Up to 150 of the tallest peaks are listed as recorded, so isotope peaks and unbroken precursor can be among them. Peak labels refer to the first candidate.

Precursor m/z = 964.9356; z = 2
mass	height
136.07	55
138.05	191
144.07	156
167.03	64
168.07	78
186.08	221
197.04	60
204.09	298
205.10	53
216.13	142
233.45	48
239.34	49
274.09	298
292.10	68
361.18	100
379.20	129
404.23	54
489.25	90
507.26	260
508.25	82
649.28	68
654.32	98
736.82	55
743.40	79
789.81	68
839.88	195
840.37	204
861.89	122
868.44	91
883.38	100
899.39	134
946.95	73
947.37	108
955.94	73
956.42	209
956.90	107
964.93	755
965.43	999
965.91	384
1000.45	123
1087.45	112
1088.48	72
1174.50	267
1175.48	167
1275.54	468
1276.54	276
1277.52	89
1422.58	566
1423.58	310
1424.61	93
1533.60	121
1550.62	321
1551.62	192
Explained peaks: 649.28 [y6]; 899.39 [y8]; 1000.45 [y9]; 1087.45 [y10]; 1174.50 [y11]; 1275.54 [y12]; 1422.58 [y13]; 1550.62 [y14]; 839.88 [y15^2]; 883.38 [y16^2]; 379.20 [b3]; 507.26 [b4]; 654.32 [b5]; 861.89 [b15^2]; 1533.60 [y14-NH3]; 361.18 [b3-H2O]; 489.25 [b4-H2O]; 955.94 [parent-H2O^2]; 956.42 [parent-NH3^2]; 964.93 [parent^2]; 216.13 [internal SK]; 404.23 [internal KQF]; 136.07 [imm Y]; 840.37 [y15^2 13C]; 965.43 [parent^2 13C]; 1276.54 [y12 13C]; 1423.58 [y13 13C]; 1551.62 [y14 13C]
Interpretation: YSKQFTSSTSYNRGDST [very high, 99%]
Modifications: none | Molecular formula: C81H121N23O32 | Calculated mass: 1927.8548 Da | Precursor mass error: +1.0 ppm | Backbone bonds with an ion: 11 of 16 | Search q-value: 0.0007 | Source protein: Fibrinogen alpha chain (FGA, P02671) | Residues: 579-595 | Protein's organism: Homo sapiens | Order not shown by the fragments: S10-Y11, N12-D15, S16-T17

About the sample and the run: Source species: Homo sapiens. Sample details: material: blood serum; clinical group: healthy; extract: endogenous peptides (below 10 kDa ultrafiltrate, C18 desalted). Enzyme field: none; sample not digested. Acquired on Q Exactive HF.